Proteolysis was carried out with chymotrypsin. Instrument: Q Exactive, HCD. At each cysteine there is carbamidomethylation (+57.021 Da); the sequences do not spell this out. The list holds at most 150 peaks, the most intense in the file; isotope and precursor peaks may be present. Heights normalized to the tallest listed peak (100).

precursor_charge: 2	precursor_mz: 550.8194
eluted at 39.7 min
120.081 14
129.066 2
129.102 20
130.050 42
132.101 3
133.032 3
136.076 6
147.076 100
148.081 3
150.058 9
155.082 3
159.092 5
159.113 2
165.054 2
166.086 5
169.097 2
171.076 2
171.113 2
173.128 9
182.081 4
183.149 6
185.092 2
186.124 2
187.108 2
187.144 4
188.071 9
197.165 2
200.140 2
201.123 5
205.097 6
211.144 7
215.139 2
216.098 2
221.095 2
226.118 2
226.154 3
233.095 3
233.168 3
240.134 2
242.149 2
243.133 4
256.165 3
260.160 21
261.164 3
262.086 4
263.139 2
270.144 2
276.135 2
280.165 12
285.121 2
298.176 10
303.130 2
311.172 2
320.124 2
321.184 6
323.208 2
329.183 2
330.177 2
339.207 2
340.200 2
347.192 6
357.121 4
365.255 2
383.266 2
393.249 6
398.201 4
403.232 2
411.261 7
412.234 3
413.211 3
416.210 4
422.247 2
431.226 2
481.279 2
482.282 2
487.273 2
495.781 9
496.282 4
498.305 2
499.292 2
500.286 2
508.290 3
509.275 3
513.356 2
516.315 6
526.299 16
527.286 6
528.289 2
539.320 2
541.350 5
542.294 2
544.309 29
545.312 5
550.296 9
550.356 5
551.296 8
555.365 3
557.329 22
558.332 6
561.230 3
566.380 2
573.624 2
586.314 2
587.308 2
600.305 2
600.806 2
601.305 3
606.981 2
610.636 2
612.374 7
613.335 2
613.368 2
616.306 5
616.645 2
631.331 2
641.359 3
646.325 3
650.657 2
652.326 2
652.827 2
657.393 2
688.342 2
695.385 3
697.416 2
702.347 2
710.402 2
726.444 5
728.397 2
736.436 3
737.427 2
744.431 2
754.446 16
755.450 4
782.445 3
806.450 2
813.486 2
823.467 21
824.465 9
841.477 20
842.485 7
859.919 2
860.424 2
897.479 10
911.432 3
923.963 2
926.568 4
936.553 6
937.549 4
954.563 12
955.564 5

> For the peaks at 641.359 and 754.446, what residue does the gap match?
Spacing 113.087 -> leucine or isoleucine (L/I), residue mass 113.084.

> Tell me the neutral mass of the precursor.
1099.624 Da, the result of (m/z minus 1.00728) times 2.

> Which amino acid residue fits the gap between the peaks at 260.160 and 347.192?
Observed difference: 87.032. Matching residue: serine (S). Residue mass: 87.032.

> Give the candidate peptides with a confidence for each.
KSNTLPISLQ (prob. 99%)

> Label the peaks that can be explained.
147.076	y_1
130.050	y_1-NH3
544.309	b_5
557.329	y_5
823.467	b_8-H2O
260.160	y_2
841.477	b_8
526.299	b_5-H2O
754.446	b_7
954.563	b_9
280.165	internal PIS-H2O
298.176	internal PIS
173.128	internal IS-CO
824.465	b_8-H2O isotope
411.261	internal LPIS
842.485	b_8 isotope
211.144	internal LP
527.286	b_5-NH3
936.553	b_9-H2O
558.332	y_5 isotope
183.149	internal LP-CO
347.192	y_3
516.315	a_5
321.184	b_6^2+
201.123	internal IS
545.312	b_5 isotope
955.564	b_9 isotope
926.568	a_9
937.549	b_9-H2O isotope
755.450	b_7 isotope
243.133	y_2-NH3
187.144	internal TL-CO
416.210	internal SNTL
736.436	b_7-H2O
412.234	b_8-H2O^2+
261.164	y_2 isotope
148.081	y_1 isotope
641.359	b_6
413.211	b_4-H2O
215.139	internal TL
329.183	y_3-H2O
216.098	internal NT
813.486	a_8
431.226	b_4
303.130	internal SNT
613.368	a_6
539.320	y_5-H2O
129.066	y_1-H2O
330.177	b_3
242.149	y_2-H2O
285.121	internal SNT-H2O
403.232	a_4
528.289	b_5-NH3 isotope

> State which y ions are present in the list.
y1, y2, y3 and y5.

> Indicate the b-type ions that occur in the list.
b3, b4, b5, b6, b7, b8 and b9.

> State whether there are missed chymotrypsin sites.
1: after L9.